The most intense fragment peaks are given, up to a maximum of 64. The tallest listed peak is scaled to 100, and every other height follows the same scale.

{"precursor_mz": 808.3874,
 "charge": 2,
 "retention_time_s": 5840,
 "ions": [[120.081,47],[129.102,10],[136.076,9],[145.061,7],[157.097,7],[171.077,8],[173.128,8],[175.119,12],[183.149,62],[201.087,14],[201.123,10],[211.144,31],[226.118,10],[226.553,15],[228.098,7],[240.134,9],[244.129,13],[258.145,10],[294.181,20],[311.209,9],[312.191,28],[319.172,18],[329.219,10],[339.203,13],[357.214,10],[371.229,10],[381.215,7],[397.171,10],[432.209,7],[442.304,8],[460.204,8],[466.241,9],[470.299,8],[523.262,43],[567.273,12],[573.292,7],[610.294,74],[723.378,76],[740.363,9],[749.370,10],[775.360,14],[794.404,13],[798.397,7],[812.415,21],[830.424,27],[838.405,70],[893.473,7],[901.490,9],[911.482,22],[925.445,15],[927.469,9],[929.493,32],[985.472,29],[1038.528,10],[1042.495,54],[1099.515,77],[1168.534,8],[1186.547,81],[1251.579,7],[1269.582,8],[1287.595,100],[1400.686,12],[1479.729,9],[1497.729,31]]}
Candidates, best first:
1. EAVDYLMQVFGSEK (confidence 90%)
Chemical formula: C72H110N16O24S
Intensity explained: 11%
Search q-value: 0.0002
Taxon: Fervidobacterium pennivorans
Measured neutral mass: 1614.760 Da
Fragment matches: 120.081 -> immonium F, 129.102 -> y1-H2O+, 136.076 -> immonium Y, 201.087 -> b2+, 258.145 -> y2-H2O+, 397.171 -> b4-H2O+, 567.273 -> y5+, 794.404 -> y7+, 925.445 -> y8+, 1038.528 -> y9+

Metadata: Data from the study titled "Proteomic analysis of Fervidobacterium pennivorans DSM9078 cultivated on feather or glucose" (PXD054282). Sample: Fervidobacterium pennivorans DSM 9078. Recorded for this sample: strain: DSM 9078; genome: CP003260. Digestion was done with trypsin. MS/MS acquired on Orbitrap Exploris 480.